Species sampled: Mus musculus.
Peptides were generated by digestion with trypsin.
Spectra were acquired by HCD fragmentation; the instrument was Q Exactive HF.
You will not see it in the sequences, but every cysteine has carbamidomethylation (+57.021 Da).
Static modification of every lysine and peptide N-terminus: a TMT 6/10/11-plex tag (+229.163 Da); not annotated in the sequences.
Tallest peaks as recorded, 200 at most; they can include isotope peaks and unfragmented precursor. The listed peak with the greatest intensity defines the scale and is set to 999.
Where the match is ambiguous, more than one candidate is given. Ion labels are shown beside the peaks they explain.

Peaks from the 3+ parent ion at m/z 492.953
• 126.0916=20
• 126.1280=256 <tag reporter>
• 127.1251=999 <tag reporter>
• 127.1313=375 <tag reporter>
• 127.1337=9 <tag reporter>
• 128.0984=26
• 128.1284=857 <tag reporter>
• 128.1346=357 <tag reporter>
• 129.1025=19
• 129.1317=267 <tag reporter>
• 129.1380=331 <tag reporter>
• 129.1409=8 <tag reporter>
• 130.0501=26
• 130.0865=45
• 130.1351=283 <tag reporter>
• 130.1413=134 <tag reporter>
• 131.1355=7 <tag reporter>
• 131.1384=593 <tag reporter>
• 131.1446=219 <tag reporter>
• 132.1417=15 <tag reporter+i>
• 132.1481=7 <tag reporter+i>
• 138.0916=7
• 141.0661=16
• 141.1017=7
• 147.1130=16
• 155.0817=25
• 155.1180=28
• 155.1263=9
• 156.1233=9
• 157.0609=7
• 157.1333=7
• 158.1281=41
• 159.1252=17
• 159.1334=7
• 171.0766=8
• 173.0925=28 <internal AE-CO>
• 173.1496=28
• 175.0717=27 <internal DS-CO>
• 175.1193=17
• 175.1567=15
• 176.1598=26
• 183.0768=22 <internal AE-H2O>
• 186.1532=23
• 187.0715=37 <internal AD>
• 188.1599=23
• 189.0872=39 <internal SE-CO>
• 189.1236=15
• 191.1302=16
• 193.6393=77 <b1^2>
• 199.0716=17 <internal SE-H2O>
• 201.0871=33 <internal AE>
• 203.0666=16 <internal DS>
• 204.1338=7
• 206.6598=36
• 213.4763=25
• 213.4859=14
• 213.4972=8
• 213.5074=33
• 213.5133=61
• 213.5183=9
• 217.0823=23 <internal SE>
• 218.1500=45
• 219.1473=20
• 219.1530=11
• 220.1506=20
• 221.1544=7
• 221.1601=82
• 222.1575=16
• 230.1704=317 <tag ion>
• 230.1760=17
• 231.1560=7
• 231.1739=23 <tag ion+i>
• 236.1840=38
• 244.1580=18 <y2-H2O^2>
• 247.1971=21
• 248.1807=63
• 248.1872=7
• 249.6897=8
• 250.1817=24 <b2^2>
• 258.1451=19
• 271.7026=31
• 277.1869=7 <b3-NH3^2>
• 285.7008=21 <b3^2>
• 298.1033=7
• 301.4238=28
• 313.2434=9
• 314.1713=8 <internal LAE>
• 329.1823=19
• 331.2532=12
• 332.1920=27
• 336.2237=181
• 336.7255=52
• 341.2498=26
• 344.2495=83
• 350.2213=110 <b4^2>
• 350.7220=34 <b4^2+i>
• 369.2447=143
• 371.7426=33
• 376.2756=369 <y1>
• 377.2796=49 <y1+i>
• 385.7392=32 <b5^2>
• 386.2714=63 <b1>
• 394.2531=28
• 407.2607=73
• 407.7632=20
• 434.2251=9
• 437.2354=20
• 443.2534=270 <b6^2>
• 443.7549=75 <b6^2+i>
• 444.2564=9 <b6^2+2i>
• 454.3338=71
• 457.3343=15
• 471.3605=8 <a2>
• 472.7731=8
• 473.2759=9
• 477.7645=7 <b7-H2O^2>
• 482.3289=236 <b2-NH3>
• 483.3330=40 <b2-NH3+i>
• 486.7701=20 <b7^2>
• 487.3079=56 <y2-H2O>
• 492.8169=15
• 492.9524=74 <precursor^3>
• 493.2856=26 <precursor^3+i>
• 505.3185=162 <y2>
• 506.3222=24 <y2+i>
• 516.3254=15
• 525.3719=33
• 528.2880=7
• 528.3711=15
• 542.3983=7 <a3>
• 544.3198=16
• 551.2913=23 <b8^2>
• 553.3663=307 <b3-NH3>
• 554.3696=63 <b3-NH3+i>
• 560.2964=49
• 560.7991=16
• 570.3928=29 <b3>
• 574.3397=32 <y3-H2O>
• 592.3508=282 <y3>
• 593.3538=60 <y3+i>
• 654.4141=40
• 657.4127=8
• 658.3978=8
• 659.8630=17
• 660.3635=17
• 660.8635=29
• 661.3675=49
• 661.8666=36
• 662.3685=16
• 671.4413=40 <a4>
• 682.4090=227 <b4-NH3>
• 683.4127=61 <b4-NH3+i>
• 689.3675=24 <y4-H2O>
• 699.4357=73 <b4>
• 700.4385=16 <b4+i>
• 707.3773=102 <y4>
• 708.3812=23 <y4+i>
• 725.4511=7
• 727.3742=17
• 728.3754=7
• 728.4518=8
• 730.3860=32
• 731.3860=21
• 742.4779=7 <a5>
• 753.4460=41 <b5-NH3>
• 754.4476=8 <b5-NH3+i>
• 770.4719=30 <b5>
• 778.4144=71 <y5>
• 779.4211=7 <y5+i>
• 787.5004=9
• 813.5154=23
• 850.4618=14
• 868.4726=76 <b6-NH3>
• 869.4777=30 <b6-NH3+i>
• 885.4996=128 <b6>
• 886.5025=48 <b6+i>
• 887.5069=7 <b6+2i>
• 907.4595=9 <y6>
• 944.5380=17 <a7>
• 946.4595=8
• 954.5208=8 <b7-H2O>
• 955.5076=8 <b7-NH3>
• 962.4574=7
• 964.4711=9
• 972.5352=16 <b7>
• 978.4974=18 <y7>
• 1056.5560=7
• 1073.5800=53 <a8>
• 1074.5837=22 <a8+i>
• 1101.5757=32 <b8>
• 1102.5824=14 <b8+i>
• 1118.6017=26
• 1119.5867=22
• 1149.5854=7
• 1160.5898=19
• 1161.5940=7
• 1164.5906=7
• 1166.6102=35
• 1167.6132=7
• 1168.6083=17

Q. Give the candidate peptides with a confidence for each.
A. RLAEADSEK - 99%

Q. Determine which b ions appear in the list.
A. b1, b2, b3, b4, b5, b6, b7 and b8.